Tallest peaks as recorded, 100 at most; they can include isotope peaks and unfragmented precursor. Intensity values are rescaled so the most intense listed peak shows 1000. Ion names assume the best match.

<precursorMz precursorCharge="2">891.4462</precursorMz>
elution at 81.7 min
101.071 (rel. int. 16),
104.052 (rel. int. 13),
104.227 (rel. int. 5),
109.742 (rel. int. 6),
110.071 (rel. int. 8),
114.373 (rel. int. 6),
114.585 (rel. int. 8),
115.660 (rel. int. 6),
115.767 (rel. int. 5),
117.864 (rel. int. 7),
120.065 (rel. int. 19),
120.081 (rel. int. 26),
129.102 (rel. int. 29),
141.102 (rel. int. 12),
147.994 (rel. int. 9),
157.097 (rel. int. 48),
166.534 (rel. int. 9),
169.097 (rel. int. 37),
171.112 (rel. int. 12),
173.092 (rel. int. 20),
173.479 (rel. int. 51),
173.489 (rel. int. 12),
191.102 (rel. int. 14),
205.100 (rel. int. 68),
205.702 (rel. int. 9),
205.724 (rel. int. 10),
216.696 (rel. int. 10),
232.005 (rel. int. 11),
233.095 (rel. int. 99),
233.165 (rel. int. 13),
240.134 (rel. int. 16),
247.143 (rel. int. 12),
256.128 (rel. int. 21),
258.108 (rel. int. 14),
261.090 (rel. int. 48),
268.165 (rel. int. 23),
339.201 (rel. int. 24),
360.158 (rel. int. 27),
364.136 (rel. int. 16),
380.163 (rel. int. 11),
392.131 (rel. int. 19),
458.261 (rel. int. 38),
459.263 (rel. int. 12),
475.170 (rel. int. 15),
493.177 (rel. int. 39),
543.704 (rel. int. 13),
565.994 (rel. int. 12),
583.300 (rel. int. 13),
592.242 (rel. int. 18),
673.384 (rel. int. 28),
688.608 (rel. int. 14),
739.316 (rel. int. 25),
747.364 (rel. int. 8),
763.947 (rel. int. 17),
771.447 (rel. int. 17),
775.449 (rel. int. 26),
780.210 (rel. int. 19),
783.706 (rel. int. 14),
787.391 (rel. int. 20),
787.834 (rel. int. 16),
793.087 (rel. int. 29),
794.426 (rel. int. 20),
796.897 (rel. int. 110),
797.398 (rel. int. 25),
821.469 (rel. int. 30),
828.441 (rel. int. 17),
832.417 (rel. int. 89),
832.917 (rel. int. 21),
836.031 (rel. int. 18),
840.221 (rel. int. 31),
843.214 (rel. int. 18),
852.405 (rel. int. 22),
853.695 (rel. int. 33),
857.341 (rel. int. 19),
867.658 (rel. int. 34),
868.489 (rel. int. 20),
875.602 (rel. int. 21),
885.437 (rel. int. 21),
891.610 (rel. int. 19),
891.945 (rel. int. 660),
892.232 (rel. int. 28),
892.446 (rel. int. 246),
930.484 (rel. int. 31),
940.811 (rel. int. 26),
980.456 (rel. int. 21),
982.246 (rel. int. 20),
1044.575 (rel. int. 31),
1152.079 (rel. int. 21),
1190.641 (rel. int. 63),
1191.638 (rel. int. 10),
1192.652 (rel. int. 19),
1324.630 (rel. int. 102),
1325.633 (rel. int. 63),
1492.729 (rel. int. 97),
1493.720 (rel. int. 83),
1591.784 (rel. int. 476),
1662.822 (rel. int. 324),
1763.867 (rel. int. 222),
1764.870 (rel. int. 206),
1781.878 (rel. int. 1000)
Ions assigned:
  120.07 y_1 +T
  191.10 y_2 +A
  458.26 y_5 +PAV
  673.38 y_7 +KS
  930.48 y_9 +QE
  1190.64 y_11 +FL
  233.10 b_2 +TM
  364.14 b_3 +M
  493.18 b_4 +E
  592.24 b_5 +V
  739.32 b_6 +F
  852.41 b_7 +L
  980.46 b_8 +Q
  1324.63 b_11 +EKS
  1492.73 b_13 +PA
  1591.78 b_14 +V
  1662.82 b_15 +A
  173.09 y_2-H2O
  475.17 b_4-H2O
  787.39 b_14-H2O++
  205.10 a_2
  1781.88 parent
  141.10 int. PA-CO
  169.10 int. PA
  171.11 int. AV
  247.14 int. VF
  256.13 int. SPA
  258.11 int. QE
  261.09 int. ME
  268.17 int. PAV
  339.20 int. PAVA
  360.16 int. MEV
  392.13 int. MME
  101.07 imm. Q
  104.05 imm. M
  120.08 imm. F
  459.26 y_5 iso1
  1191.64 y_11 iso1
  1325.63 b_11 iso1
  1493.72 b_13 iso1
Leading candidate: TMMEVFLQEKSPAVAT
Posterior probability: 0.99
Error: +2.2 ppm
Matched intensity: 55%
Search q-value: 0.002
Organism: Homo sapiens
Measured neutral mass: 1780.878 Da

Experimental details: The sample was prepared from Homo sapiens. Experimental condition: run type: fraction series; strain: SK-N-MC expressing HLA-A*02:01; material: cells; health: Ewing sarcoma; treatment: untreated; extract: HLA class I peptides (bb7.2 immunoprecipitation); fraction: 9. Digestion protocol: none (no protease). The measurements were made on Orbitrap Fusion.